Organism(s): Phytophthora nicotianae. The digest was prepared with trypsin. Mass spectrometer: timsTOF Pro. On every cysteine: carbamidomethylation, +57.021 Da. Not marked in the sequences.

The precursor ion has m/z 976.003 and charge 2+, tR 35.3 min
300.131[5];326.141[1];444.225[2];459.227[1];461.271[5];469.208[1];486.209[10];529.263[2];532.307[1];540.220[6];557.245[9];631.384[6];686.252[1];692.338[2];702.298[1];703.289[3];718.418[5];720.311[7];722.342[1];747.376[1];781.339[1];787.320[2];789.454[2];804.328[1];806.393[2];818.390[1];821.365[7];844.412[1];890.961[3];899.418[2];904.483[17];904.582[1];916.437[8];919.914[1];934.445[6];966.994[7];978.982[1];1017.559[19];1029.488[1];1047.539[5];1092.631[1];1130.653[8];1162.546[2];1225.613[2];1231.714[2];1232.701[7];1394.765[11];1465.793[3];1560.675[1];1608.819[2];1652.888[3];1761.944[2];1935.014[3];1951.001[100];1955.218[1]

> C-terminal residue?
Lysine, K.

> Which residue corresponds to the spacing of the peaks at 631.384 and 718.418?
The spacing of 87.034 matches serine (S), whose residue mass is 87.032.

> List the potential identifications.
NGQWAYTLIDASGISQVK (very high)

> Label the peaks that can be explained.
* 1951.001 = precursor
* 1017.559 = y10
* 904.483 = y9
* 1394.765 = y13
* 486.209 = b4
* 557.245 = b5
* 1130.653 = y11
* 916.437 = b8-18
* 821.365 = b7
* 720.311 = b6
* 966.994 = precursor-18^2
* 631.384 = y6
* 934.445 = b8
* 540.220 = b5-17
* 718.418 = y7
* 300.131 = b3
* 1047.539 = b9
* 461.271 = y4
* 1465.793 = y14
* 703.289 = b6-17
* 789.454 = y8
* 1761.944 = y16-18
* 444.225 = y9-17^2
* 1162.546 = b10
* 702.298 = b6-18
* 804.328 = b7-17

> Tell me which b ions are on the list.
b3, b4, b5, b6, b7, b8, b9 and b10.

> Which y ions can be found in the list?
y4, y6, y7, y8, y9, y10, y11, y13 and y14.

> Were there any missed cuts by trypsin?
Zero.

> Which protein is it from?
Proteasome subunit beta (L914_03546, W2JLM1), residues 178 to 195.